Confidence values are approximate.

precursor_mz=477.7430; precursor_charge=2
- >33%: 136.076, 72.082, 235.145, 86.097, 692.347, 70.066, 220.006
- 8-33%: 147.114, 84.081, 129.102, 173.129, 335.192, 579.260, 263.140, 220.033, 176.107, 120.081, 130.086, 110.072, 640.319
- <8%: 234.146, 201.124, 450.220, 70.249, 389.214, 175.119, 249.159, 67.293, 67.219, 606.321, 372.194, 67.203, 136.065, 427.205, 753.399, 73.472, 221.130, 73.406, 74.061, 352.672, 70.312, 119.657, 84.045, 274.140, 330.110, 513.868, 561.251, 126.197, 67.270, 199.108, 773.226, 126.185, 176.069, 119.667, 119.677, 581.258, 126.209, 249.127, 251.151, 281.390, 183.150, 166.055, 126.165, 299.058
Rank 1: VYLEDTSK (99%)
Molecular formula: C42H67N9O16; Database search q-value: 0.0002; From protein: ORF (ORF, Q8I7Q1); Position in protein: 142-149; Precursor neutral mass: 953.471 Da; Order not fixed by the main ion series: V1-Y2
Ions assigned: {"147.114": "y1 +K", "234.146": "y2 +S", "335.192": "y3 +T", "450.220": "y4 +D", "579.260": "y5 +E", "692.347": "y6 +L", "263.140": "b2 +VY", "129.102": "y1-H2O", "130.086": "y1-NH3", "561.251": "y5-H2O", "235.145": "a2", "72.082": "V immonium", "74.061": "T immonium", "84.045": "E-H2O immonium", "84.081": "K-NH3 immonium", "86.097": "L/I immonium", "136.076": "Y immonium"}

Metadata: Species sampled: Drosophila melanogaster. Sample conditions: material: flight muscle. enzyme=trypsin. Run on Q Exactive HF, fragmented with HCD.